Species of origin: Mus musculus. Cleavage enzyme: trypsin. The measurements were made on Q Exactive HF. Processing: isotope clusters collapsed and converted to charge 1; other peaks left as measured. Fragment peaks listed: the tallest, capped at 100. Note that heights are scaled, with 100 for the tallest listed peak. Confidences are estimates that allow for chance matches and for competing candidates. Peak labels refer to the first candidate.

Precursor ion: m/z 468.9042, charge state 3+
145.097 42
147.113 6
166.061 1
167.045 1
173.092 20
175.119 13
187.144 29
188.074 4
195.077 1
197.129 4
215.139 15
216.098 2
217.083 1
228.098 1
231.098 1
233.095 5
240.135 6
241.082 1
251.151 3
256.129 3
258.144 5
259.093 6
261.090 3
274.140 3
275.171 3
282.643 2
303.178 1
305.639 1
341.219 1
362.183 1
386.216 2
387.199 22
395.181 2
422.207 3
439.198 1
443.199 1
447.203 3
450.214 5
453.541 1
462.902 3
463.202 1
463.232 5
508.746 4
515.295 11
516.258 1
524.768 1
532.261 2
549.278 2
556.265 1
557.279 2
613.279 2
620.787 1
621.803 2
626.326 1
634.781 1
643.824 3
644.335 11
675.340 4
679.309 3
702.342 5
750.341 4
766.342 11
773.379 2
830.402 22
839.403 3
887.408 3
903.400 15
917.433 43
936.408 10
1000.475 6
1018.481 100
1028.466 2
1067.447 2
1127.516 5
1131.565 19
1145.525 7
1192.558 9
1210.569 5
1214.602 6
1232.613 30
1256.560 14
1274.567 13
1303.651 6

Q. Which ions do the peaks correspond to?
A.
a2	145.097
b2	173.092
y1	175.119
int. TL-CO	187.144
int. TL-H2O	197.129
int. TL	215.139
int. EE-CO	231.098
int. EK-H2O	240.135
int. EE-H2O	241.082
b3-H2O	256.129
int. EK	258.144
int. EE	259.093
b3	274.140
y3	387.199
y8-H2O^2	450.214
parent-H2O^3	462.902
parent-NH3^3	463.232
y4	515.295
b11-H2O^2	549.278
y10-H2O^2	557.279
y5-H2O	626.326
y5	644.335
y6	773.379
y7	830.402
y8	917.433
y9	1018.481
y10	1131.565
y11-H2O	1214.602
y11	1232.613
y12	1303.651

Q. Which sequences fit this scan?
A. TATLTSGEEKPDR
Match confidence: 99%

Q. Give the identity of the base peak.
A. The ion observed at m/z 1018.481 is y9. It represents the last 9 residues (TSGEEKPDR), charge 1+.

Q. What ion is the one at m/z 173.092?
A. At m/z 173.092: b2, corresponding to the first 2 residues (TA), charge 1+.

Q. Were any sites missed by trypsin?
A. Missed sites: 0.

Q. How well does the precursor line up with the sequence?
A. Calculated m/z 468.9037 implies an error of +1.1 ppm.